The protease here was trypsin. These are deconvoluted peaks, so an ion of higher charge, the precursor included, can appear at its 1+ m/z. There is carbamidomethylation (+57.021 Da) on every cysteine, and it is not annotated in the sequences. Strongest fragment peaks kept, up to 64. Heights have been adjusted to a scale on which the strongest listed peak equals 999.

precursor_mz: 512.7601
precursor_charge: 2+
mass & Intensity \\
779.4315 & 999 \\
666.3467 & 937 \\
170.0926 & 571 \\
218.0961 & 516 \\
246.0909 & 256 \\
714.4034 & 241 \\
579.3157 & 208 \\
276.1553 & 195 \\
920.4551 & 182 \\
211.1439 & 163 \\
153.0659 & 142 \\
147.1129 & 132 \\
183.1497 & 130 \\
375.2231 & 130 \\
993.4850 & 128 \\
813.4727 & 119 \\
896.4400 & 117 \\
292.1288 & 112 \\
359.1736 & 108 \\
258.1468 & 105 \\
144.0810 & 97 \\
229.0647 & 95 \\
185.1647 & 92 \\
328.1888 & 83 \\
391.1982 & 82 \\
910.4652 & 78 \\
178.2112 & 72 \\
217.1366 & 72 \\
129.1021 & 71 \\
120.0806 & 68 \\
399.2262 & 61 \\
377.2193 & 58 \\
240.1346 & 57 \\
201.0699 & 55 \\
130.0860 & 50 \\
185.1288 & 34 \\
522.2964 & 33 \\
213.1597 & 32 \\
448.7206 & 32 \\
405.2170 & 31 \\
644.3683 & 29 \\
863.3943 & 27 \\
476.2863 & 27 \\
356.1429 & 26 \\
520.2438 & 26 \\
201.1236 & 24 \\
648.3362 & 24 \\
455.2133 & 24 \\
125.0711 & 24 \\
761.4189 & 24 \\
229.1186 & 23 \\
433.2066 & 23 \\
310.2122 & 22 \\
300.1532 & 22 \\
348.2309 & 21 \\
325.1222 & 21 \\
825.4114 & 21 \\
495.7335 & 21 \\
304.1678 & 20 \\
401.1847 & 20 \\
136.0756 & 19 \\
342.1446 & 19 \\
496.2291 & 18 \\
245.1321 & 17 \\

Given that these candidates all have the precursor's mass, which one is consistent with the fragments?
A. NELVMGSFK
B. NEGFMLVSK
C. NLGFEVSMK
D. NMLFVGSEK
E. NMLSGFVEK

(E)
b and y ions with a match: 2 for A, 2 for B, 2 for C, 7 for D and 10 for E.

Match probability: 99%
Assigned peaks:
147.1129,y1
276.1553,y2
375.2231,y3
522.2964,y4
579.3157,y5
666.3467,y6
779.4315,y7
910.4652,y8
246.0909,b2
359.1736,b3
129.1021,y1-H2O
130.0860,y1-NH3
258.1468,y2-H2O
648.3362,y6-H2O
761.4189,y7-H2O
229.0647,b2-NH3
342.1446,b3-NH3
218.0961,a2
201.1236,internal LS
217.1366,internal ML-CO
229.1186,internal VE
245.1321,internal ML
292.1288,internal SGF
304.1678,internal GFV
391.1982,internal SGFV
433.2066,internal GFVE
120.0806,Imm-F